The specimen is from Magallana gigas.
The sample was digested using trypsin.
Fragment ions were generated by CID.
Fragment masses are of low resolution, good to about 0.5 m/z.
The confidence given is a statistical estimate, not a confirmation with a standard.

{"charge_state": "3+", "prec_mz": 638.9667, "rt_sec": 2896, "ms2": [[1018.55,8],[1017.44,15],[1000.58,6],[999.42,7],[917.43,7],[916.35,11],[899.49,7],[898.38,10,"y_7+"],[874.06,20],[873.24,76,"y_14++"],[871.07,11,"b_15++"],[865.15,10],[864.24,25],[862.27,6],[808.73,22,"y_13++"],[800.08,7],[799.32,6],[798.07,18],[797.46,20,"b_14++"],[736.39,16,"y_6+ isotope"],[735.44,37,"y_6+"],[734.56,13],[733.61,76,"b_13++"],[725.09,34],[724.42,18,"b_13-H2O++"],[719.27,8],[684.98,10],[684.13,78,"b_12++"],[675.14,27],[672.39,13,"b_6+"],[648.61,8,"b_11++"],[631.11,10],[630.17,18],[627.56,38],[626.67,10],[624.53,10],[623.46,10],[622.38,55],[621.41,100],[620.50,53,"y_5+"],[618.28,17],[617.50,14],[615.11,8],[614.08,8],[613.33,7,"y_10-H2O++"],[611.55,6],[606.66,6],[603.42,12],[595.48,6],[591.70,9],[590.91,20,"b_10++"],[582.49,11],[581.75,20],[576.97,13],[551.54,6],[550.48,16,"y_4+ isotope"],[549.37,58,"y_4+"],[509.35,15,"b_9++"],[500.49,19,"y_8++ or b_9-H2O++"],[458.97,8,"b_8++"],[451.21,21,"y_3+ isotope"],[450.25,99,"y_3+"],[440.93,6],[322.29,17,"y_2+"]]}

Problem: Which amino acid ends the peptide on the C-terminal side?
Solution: R, that is, arginine.

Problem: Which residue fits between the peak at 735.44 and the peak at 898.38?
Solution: The interval measures 162.94 and matches tyrosine (Y), residue mass 163.06.

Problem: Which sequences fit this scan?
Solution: GIEDKEPFTYDAVQM(+15.99)R (0.99)

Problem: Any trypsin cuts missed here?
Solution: Number missed: 1, directly after K5.

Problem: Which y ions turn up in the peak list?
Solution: y2, y3, y4, y5, y6, y7, y13 and y14.